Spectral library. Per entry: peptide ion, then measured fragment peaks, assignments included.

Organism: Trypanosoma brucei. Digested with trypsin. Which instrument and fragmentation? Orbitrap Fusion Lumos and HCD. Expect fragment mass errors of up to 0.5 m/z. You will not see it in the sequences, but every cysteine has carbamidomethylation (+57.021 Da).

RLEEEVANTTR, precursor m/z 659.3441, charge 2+
129.12 12 a1
145.10 4
157.10 8 y1-H2O
158.14 9 y1-NH3
175.17 33 y1
186.18 5
225.23 7
246.24 12
256.16 6
259.16 7 y2-NH3
270.13 4 b2
276.21 5 y2
288.25 5
299.26 5
315.22 4
327.21 12
344.30 5
360.23 4 y3-NH3
399.31 7 b3
412.37 5
414.27 8 b7^2
432.27 36
474.28 4 y4-NH3
483.37 7
503.33 6
513.34 5
521.61 5
528.38 7 b4
554.29 4
560.40 25
561.36 6
562.37 6 y5
599.42 4
606.60 5
627.63 37
629.07 10
630.09 5
637.53 21
638.57 4
640.41 4 b5-NH3
641.49 17
642.44 15
650.25 10 precursor-H2O^2
651.09 100
756.45 12 b6
757.41 4 b6 iso1
790.48 9 y7
827.51 10 b7
828.46 4 b7 iso1
919.53 9 y8
941.53 9 b8
942.51 9
1042.65 4 b9
1043.59 4
1048.56 8 y9
1049.58 5 y9 iso1
1099.61 4
1115.64 4 a10
1143.66 5
1144.60 4
1161.69 12 y10
1162.67 6 y10 iso1
1258.76 5
1259.74 4
Reliability: 0.99

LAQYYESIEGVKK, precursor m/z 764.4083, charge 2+
129.22 54 y1-H2O
130.08 21
131.10 19
136.12 39 imm. Y
147.09 19 y1
149.07 18
157.17 38 a2
158.13 22
159.09 13
175.08 25
183.12 13
185.13 39 b2
200.15 34
201.19 16
223.13 14
228.14 13
229.11 14
246.22 19
247.16 14
264.15 17
275.24 28 y2
299.24 14
313.23 60 b3
346.16 14
431.39 50 y4
438.28 19
476.39 16 b4
498.27 15
503.34 15
542.33 14 y5-H2O
545.40 14
560.36 56 y5
608.39 17 y10^2
615.34 15
636.28 14
637.41 22
643.30 17
646.33 19
654.54 16
659.28 14
660.22 14
663.59 49
664.31 33
672.42 15 y11^2
673.47 19 y6
685.75 19
690.53 17
710.27 13
728.35 21
746.44 65
755.34 42 precursor-H2O^2
760.54 57 y7
761.52 15 y7 iso1
871.57 16 y8-H2O
889.54 62 y8
890.59 18 y8 iso1
923.59 19
1016.62 14
1052.61 100 y9
1053.63 40 y9 iso1
1197.67 15 y10-H2O
1215.74 100 y10
1216.74 45 y10 iso1
1326.75 18
Reliability: 0.99